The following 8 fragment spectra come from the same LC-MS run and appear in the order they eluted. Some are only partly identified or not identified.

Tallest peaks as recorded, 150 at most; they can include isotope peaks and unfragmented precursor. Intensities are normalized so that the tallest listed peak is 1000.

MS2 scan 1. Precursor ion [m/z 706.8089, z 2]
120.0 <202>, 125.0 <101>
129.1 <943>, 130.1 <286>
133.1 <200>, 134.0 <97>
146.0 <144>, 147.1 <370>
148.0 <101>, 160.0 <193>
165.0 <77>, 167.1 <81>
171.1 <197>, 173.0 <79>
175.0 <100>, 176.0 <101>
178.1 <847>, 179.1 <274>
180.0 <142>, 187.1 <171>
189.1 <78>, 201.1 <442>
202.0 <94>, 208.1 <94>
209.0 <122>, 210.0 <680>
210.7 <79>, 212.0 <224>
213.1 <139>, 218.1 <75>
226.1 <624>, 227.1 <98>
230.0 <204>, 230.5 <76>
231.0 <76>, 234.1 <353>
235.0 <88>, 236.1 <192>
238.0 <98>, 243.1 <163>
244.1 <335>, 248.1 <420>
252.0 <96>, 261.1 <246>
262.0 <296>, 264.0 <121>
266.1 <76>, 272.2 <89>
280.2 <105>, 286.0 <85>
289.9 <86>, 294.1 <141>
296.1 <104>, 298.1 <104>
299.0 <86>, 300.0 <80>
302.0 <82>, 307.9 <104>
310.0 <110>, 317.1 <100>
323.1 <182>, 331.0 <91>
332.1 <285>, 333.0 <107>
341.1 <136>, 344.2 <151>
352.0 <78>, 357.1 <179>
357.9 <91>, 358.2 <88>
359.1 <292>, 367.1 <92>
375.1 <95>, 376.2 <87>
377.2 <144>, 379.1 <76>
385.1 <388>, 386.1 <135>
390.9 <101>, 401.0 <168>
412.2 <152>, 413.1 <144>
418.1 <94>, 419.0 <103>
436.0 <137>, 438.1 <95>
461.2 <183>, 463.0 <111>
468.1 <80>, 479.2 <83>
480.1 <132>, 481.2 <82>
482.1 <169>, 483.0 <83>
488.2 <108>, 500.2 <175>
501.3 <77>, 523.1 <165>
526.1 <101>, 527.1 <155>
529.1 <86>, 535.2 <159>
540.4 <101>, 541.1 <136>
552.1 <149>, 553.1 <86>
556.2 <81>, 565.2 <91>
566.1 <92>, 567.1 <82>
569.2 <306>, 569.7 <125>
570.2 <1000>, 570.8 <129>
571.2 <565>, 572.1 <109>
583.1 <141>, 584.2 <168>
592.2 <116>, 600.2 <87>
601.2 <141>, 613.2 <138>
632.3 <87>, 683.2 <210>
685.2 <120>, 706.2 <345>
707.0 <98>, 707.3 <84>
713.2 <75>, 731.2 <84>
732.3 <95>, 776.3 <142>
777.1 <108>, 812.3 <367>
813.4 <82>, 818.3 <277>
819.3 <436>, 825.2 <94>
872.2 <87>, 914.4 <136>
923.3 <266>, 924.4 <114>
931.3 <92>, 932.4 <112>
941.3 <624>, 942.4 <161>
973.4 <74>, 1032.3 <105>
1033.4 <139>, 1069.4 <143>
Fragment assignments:
- 147.1: y1 +K
- 248.1: y2 +T
- 523.1: y4 +FQ
- 683.2: y5 +C[+57.0215]
- 812.3: y6 +E
- 941.3: y7 +E
- 1069.4: y8 +K
- 230.0: b2 +[+43.0058]-AD
- 344.2: b3 +N
- 601.2: b5 +KE
- 129.1: y1-H2O
- 212.0: b2-H2O
- 713.2: b6-NH3
- 872.2: b7-H2O
- 120.0: F immonium
- 813.4: y6 isotope
- 942.4: y7 isotope
Hits:
1) [+43.0058]-ADNKEEC[+57.0215]FQTK (confidence 85%)

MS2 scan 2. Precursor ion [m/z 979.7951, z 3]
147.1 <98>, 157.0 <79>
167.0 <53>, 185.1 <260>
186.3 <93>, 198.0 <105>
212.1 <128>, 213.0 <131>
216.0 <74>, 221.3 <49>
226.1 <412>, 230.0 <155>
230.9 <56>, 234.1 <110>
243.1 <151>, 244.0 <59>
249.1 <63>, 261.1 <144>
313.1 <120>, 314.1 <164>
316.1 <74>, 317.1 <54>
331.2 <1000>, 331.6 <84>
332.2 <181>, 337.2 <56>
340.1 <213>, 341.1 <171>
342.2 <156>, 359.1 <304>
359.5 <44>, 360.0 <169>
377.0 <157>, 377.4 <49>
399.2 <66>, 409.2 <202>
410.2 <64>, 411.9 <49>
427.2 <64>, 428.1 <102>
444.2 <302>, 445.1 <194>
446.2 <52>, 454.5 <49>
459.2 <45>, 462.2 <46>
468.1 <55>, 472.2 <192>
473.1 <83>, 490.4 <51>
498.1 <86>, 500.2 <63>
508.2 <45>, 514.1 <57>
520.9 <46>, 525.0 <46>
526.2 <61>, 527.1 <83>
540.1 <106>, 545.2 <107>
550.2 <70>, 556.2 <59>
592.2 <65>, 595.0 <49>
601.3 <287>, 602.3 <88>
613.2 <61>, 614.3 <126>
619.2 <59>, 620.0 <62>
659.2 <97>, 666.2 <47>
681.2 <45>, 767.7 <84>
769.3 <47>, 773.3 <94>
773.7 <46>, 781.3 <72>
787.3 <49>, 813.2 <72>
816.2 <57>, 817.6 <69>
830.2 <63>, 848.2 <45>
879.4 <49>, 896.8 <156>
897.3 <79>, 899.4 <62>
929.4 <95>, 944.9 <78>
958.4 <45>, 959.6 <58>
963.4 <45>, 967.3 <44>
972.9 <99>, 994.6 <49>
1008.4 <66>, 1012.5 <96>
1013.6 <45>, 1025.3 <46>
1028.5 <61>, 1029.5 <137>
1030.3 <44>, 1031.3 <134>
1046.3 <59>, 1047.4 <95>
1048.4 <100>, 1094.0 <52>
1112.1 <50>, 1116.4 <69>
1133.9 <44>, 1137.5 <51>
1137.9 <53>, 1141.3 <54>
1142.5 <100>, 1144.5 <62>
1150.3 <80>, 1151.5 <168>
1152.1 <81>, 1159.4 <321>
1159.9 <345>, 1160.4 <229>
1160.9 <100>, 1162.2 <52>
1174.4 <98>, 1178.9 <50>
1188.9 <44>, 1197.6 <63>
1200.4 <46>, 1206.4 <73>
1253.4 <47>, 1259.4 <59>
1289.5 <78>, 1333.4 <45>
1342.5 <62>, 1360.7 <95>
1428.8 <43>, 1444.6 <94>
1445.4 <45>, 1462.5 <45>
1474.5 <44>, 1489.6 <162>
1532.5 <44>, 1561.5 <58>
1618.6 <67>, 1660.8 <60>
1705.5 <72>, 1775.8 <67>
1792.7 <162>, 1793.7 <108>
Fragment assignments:
- 147.1: y1 +K
- 234.1: y2 +S
- 331.2: y3 +P
- 444.2: y4 +L
- 545.2: y5 +T
- 659.2: y6 +N
- 787.3: y7 +Q
- 1029.5: y9 +NK
- 1360.7: y12 +TDD
- 1489.6: y13 +E
- 1047.4: y19 2+
- 1159.9: y21 2+ +PQ
- 773.3: y21 3+
- 230.0: b2 +QT
- 377.0: b3 +F
- 619.2: b5 +LE
- 958.4: b8 +PQN
- 216.0: y2-H2O
- 313.1: y3-H2O
- 314.1: y3-NH3
- 427.2: y4-NH3
- 769.3: y7-H2O
- 1012.5: y9-NH3
- 1342.5: y12-H2O
- 212.1: b2-H2O
- 213.0: b2-NH3
- 359.1: b3-H2O
- 472.2: b4-H2O
- 601.3: b5-H2O
- 896.8: y16 2+ or b16 2+
- 1792.7: y16 or b16
- 602.3: b5-H2O isotope
- 1013.6: y9-NH3 isotope
- 1030.3: y9 isotope
Hits:
1) QTFLEPQNSVSSEETDDNKQNTLPSK at M+1 (confidence 45%)
2) QTFLEPQN[+0.9840]SVSSEETDDNKQNTLPSK (confidence 35%)
3) QTFLEPQ[+0.9840]NSVSSEETDDNKQNTLPSK (confidence 5%)

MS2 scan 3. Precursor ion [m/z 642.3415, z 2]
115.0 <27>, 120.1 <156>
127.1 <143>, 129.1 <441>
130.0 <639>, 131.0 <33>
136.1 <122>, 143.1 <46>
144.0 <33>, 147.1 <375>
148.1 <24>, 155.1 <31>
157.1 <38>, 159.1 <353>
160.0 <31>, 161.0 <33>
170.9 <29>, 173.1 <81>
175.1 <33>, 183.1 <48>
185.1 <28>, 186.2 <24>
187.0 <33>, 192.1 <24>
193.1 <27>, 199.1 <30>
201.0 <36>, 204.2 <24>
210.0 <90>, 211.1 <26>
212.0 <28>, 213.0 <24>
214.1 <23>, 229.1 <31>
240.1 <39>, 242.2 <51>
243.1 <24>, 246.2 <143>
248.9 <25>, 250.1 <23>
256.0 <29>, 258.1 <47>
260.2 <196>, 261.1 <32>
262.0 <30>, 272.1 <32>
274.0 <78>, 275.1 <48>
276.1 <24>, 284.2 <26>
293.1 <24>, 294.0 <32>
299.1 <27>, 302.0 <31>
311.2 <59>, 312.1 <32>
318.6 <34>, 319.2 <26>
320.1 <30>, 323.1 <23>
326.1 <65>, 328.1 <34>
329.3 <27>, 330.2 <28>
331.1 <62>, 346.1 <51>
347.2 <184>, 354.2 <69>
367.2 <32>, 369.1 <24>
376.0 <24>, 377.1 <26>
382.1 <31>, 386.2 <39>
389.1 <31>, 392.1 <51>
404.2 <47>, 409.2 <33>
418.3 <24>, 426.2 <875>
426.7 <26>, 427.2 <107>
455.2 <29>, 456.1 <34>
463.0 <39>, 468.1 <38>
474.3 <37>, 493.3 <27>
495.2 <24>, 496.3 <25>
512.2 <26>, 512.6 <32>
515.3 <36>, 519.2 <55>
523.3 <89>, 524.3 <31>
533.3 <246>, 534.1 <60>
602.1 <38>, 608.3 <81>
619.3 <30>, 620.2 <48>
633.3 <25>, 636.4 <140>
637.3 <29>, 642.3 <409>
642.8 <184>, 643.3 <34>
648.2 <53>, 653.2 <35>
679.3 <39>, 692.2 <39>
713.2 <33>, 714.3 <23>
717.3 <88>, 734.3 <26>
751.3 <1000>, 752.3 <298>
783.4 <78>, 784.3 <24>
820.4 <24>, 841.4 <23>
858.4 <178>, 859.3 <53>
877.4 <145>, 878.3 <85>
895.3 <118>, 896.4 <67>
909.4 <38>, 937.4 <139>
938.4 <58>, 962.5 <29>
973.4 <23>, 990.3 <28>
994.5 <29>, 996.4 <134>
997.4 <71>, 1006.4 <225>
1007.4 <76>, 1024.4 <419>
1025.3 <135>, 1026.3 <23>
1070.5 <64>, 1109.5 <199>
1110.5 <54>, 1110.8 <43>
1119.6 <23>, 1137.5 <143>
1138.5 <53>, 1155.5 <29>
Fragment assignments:
- 147.1: y1 +K
- 260.2: y2 +L
- 347.2: y3 +S
- 533.3: y4 +W
- 858.4: y7 +PID
- 1070.5: y9 +PD
- 311.2: b2 +[+57.0215]-RP
- 426.2: b3 +D
- 523.3: b4 +P
- 636.4: b5 +I
- 751.3: b6 +D
- 937.4: b7 +W
- 1024.4: b8 +S
- 1137.5: b9 +L
- 129.1: y1-H2O
- 130.0: y1-NH3
- 242.2: y2-H2O
- 330.2: y3-NH3
- 515.3: y4-H2O
- 841.4: y7-NH3
- 294.0: b2-NH3
- 409.2: b3-NH3
- 619.3: b5-NH3
- 734.3: b6-NH3
- 1006.4: b8-H2O
- 1119.6: b9-H2O
- 608.3: a5
- 996.4: a8
- 159.1: W immonium
- 524.3: b4 isotope
- 534.1: y4 isotope
- 637.3: b5 isotope
- 752.3: b6 isotope
- 859.3: y7 isotope
- 938.4: b7 isotope
- 1025.3: b8 isotope
- 1138.5: b9 isotope
Hits:
1) [+57.0215]-RPDPIDWSLK (confidence 65%)

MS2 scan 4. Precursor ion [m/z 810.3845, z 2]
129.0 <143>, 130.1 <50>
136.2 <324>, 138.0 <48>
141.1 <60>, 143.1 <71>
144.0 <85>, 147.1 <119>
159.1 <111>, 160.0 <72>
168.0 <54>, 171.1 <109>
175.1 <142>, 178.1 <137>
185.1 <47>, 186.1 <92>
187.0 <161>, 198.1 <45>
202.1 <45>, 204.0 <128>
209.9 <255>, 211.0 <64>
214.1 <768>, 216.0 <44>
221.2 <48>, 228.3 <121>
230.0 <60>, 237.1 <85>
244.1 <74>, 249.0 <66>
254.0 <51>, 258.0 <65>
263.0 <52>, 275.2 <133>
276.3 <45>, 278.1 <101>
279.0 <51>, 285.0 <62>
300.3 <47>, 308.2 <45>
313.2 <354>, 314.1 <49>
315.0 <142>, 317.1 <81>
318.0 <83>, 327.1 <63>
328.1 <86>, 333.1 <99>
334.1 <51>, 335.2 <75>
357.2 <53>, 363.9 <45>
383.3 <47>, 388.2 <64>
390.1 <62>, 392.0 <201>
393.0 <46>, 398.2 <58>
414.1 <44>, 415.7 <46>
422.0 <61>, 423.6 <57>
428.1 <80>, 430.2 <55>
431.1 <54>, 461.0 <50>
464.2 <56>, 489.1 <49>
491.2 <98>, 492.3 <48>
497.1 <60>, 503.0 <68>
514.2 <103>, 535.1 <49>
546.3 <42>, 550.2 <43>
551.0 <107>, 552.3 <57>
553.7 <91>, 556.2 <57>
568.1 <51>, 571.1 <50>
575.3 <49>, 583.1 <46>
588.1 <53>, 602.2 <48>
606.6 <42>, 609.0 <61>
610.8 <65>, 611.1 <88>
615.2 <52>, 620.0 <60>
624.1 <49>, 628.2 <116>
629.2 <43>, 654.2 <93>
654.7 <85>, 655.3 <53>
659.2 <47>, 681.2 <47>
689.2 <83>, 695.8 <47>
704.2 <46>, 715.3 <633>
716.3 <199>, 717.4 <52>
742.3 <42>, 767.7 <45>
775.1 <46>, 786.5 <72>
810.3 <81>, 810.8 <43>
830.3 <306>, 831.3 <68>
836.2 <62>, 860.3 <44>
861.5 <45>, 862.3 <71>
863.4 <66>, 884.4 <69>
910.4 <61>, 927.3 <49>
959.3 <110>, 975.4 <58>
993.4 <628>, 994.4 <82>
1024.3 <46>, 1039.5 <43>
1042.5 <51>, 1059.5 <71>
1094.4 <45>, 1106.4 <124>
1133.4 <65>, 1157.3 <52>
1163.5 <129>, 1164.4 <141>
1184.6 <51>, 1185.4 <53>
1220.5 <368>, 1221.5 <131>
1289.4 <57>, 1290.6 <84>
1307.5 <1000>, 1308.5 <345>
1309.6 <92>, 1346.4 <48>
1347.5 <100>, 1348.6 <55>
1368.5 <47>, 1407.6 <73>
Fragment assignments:
- 175.1: y1 +R
- 335.2: y2 +C[+57.0215]
- 392.0: y3 +G
- 491.2: y4 +V
- 628.2: y5 +H
- 715.3: y6 +S
- 830.3: y7 +D
- 993.4: y8 +Y
- 1106.4: y9 +L
- 553.7: y9 2+
- 1163.5: y10 +G
- 1220.5: y11 +G
- 1307.5: y12 +S
- 654.2: y12 2+
- 214.1: b2 +[+43.0058]-GL
- 313.2: b3 +V
- 514.2: b6 +SGG
- 317.1: y2-H2O
- 318.0: y2-NH3
- 1290.6: y12-NH3
- 186.1: a2
- 611.1: y5-NH3 or y11 2+
- 136.2: Y immonium
- 393.0: y3 isotope
- 629.2: y5 isotope
- 716.3: y6 isotope
- 831.3: y7 isotope
- 994.4: y8 isotope
- 1221.5: y11 isotope
- 1308.5: y12 isotope
Hits:
1) [+43.0058]-GLVSGGLYDSHVGC[+57.0215]R (confidence 90%)

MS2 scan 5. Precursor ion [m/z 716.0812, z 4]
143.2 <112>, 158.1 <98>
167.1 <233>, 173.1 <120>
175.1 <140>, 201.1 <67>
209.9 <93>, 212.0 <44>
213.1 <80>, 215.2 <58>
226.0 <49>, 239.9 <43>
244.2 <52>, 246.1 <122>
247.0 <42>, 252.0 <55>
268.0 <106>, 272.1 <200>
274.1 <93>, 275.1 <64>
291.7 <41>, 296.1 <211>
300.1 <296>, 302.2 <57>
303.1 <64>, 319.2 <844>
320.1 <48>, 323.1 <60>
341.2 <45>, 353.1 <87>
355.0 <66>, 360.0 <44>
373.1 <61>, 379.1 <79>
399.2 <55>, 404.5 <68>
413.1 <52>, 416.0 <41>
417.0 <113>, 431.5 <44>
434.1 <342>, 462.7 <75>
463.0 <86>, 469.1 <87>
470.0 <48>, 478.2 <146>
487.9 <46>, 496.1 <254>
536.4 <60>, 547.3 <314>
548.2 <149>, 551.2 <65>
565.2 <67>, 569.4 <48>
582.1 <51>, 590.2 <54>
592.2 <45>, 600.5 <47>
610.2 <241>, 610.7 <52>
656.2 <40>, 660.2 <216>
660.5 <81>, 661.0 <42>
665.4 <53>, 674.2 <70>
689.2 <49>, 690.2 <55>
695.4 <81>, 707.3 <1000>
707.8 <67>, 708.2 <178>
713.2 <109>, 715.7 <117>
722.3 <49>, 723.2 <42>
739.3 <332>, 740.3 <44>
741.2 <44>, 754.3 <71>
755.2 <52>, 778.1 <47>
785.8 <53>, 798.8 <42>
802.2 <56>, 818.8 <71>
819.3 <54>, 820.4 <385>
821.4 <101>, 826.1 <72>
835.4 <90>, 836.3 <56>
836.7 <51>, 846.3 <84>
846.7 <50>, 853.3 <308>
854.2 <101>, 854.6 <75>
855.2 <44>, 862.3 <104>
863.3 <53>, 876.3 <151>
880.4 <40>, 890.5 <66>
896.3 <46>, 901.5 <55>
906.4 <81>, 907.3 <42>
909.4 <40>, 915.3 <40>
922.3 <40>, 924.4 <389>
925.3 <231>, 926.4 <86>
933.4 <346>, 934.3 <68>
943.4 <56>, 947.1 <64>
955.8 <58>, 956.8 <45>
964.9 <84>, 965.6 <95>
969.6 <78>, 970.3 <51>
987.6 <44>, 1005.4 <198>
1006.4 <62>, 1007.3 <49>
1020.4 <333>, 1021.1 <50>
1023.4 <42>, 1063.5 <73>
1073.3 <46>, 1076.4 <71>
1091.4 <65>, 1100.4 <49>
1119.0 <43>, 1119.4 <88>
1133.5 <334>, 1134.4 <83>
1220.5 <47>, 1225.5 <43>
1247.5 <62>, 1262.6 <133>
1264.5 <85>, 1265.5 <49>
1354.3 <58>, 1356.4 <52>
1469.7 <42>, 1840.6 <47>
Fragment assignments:
- 175.1: y1 +R
- 319.2: y3 +GS
- 434.1: y4 +D
- 547.3: y5 +L
- 274.1: y5 2+
- 707.3: y6 +C[+57.0215]
- 820.4: y7 +L
- 933.4: y8 +L
- 1225.5: y10 +YE
- 1469.7: y12 +DE
- 969.6: y16 2+
- 1005.4: y17 2+ +A
- 296.1: b2 +H[+57.0215]T
- 496.1: b4 +TV
- 610.2: b5 +N
- 739.3: b6 +E
- 853.3: b7 +N
- 924.4: b8 +A
- 1264.5: b11 +PDQ
- 754.3: b13 2+ +KD
- 818.8: b14 2+ +E
- 964.9: b16 2+ +YE
- 158.1: y1-NH3
- 689.2: y6-H2O
- 478.2: b4-H2O
- 592.2: b5-H2O
- 835.4: b7-H2O
- 906.4: b8-H2O
- 1119.4: b10-NH3
- 1247.5: b11-NH3
- 167.1: a1
- 268.0: a2
- 548.2: y5 isotope
- 740.3: b6 isotope
- 821.4: y7 isotope
- 854.2: b7 isotope
- 925.3: b8 isotope
- 934.3: y8 isotope
- 1265.5: b11 isotope
Hits:
1) H[+57.0215]TTVNENAPDQKDEYELLC[+57.0215]LDGSR (confidence 45%)
2) [+57.0215]-HTTVNENAPDQKDEYELLC[+57.0215]LDGSR (confidence 25%)

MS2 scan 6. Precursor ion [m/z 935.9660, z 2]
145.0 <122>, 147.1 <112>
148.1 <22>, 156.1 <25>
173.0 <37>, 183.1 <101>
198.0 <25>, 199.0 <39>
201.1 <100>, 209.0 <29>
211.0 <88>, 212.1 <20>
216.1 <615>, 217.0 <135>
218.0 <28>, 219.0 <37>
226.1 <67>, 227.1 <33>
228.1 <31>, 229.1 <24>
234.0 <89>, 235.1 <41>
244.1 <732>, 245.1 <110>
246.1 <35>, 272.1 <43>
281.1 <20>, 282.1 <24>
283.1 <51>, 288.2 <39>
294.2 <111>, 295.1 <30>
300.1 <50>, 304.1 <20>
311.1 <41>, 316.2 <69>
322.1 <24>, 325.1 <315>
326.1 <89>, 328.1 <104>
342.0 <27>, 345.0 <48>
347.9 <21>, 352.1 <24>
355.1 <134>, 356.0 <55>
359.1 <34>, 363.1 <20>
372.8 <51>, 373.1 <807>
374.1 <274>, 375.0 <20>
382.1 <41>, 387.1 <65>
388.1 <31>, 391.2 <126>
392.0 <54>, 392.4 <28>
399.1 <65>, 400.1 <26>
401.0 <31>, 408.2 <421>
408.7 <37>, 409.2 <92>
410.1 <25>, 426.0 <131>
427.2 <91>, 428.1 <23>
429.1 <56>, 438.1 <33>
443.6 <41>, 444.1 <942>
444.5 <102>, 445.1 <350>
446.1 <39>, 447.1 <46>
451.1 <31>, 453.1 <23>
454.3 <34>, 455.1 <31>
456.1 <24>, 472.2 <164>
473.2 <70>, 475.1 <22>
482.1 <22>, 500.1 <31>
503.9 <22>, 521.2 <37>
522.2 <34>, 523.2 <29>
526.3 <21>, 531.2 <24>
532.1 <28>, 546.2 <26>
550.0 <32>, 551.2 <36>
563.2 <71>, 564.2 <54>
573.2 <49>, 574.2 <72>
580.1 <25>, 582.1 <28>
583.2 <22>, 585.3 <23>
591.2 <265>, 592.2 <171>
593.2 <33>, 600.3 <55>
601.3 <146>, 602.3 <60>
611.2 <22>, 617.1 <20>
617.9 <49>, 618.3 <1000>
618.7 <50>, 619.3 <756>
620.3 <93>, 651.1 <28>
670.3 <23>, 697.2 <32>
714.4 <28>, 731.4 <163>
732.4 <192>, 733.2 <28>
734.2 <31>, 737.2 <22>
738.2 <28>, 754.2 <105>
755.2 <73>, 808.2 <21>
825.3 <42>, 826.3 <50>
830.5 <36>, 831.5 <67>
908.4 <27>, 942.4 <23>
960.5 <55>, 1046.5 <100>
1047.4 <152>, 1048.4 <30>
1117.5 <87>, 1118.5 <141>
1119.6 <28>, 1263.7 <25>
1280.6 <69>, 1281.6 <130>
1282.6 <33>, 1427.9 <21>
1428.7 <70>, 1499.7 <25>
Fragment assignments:
- 147.1: y1 +K
- 294.2: y2 +F
- 408.2: y3 +N
- 618.3: y5 +PI
- 731.4: y6 +L
- 830.5: y7 +V
- 1046.5: y9 +SE
- 1117.5: y10 +A
- 1280.6: y11 +Y
- 173.0: b1 +[+57.0215]-D
- 244.1: b2 +A
- 373.1: b3 +E
- 444.1: b4 +A
- 591.2: b5 +F
- 754.2: b6 +Y
- 825.3: b7 +A
- 391.2: y3-NH3
- 600.3: y5-H2O
- 601.3: y5-NH3
- 226.1: b2-H2O
- 355.1: b3-H2O
- 426.0: b4-H2O
- 573.2: b5-H2O
- 145.0: a1
- 216.1: a2
- 345.0: a3
- 563.2: a5
- 374.1: b3 isotope
- 602.3: y5-NH3 isotope
Hits:
1) [+57.0215]-DAEAFYASEVLPINFK (confidence 55%)
2) D[+57.0215]AEAFYASEVLPINFK (confidence 35%)

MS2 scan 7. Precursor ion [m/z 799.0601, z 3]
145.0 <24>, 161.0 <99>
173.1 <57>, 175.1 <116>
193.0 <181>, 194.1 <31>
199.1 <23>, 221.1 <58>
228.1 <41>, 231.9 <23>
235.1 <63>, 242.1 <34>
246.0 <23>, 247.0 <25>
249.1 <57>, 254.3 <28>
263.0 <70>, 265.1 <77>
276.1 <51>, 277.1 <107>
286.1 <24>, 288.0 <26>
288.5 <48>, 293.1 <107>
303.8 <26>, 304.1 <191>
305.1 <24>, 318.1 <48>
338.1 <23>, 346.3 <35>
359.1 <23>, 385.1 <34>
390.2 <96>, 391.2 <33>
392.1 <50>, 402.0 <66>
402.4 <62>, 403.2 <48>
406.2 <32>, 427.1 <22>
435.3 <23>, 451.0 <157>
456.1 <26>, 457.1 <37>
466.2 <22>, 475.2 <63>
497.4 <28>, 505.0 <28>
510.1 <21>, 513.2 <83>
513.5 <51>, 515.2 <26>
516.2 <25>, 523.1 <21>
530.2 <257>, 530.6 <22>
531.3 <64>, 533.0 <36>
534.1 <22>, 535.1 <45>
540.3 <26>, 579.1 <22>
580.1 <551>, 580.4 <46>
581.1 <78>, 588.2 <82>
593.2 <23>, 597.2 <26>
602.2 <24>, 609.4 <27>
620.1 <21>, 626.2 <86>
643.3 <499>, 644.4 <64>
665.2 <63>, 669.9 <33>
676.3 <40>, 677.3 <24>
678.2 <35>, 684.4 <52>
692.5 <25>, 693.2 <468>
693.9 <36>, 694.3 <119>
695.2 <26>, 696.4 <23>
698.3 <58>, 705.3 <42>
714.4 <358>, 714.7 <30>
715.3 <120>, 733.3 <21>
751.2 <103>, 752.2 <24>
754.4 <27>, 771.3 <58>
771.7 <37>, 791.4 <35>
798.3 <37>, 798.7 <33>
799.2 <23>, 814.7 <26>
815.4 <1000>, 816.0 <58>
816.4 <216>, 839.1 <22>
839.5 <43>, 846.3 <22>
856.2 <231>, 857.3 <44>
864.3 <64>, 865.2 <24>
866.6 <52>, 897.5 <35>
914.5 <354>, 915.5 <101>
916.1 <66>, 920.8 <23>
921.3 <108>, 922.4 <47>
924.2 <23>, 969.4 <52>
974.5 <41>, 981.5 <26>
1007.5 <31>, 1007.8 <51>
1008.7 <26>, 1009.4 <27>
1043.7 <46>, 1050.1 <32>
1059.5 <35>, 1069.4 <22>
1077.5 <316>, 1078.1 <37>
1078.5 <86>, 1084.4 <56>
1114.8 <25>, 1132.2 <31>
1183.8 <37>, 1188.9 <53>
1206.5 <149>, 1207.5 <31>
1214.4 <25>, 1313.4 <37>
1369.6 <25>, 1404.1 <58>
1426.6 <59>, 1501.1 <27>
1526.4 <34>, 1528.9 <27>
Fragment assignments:
- 175.1: y1 +R
- 288.0: y2 +L
- 530.2: y4 +QN
- 643.3: y5 +L
- 714.4: y6 +A
- 815.4: y7 +T
- 914.5: y8 +V
- 1077.5: y9 +Y
- 1206.5: y10 +E
- 1369.6: y11 +Y
- 1426.6: y12 +G
- 304.1: b2 +[+57.0215]-MD
- 451.0: b3 +F
- 580.1: b4 +E
- 693.2: b5 +L
- 856.2: b6 +Y
- 969.4: b7 +L
- 513.2: y4-NH3
- 626.2: y5-NH3
- 286.1: b2-H2O
- 161.0: a1
- 644.4: y5 isotope
- 857.3: b6 isotope
- 915.5: y8 isotope
- 1207.5: y10 isotope
Hits:
1) [+57.0215]-MDFELYLGYEYVTALQNLR (confidence 75%)
2) M[+57.0215]DFELYLGYEYVTALQNLR (confidence 5%)

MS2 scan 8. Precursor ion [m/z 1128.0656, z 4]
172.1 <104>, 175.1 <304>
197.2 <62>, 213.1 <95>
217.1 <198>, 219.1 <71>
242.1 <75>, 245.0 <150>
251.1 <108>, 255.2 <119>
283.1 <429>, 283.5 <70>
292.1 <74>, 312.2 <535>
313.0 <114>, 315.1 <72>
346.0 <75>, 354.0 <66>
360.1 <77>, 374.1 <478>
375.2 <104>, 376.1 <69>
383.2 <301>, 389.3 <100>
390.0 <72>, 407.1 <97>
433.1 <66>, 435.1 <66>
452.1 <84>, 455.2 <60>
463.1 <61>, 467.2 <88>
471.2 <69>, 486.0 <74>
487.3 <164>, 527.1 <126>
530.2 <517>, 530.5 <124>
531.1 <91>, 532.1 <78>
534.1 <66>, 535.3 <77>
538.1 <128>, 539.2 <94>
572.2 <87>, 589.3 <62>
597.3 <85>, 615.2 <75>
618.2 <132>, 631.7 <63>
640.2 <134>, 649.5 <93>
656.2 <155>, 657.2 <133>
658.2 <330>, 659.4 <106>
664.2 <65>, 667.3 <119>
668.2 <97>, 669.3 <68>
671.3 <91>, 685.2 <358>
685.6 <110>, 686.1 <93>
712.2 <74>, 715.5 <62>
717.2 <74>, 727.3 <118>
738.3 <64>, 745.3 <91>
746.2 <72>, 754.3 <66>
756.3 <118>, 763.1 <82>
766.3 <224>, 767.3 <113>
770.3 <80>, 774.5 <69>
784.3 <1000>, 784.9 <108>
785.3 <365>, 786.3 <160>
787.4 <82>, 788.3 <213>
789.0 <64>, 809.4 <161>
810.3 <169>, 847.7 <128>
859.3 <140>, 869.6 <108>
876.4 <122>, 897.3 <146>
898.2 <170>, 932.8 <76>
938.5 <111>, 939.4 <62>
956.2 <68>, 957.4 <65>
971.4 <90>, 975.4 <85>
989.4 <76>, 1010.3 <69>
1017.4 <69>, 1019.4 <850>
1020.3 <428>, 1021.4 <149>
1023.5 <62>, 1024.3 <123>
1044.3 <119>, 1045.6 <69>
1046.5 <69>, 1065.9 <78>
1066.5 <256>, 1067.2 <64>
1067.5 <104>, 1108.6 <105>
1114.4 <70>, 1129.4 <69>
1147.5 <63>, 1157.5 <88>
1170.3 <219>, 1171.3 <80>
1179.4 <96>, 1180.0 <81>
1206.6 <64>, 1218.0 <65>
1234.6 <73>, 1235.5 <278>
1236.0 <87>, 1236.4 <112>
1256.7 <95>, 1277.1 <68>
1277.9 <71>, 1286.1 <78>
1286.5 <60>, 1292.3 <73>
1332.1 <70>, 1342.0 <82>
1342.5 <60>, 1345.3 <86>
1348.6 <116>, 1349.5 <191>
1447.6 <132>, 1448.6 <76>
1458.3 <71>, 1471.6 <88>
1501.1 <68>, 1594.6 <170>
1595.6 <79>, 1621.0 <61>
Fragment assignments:
- 175.1: y1 +R
- 312.2: y2 +H
- 383.2: y3 +A
- 530.2: y4 +F
- 658.2: y5 +Q
- 809.4: y6 +C[+47.9847]
- 1019.4: y8 +PI
- 1147.5: y9 +K
- 1234.6: y10 +S
- 1348.6: y11 +N
- 1447.6: y12 +V
- 1235.5: y20 2+
- 251.1: b2 +LH
- 467.2: b4 +TD
- 538.1: b5 +A
- 685.2: b6 +F
- 784.3: b7 +V
- 938.5: b9 +PG
- 1066.5: b10 +Q
- 1458.3: b25 2+
- 640.2: y5-H2O
- 667.3: b6-H2O
- 766.3: b7-H2O
- 659.4: y5 isotope
- 767.3: b7-H2O isotope
- 939.4: b9 isotope
- 1020.3: y8 isotope
- 1448.6: y12 isotope
Hits:
1) LHTDAFVPGQPFELQFLVLENEYQVFVNSKPIC[+47.9847]QFAHR (confidence 90%)

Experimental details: Digestion was done with trypsin. Dissociation method: HCD. Fragment m/z values are accurate only to about 0.5.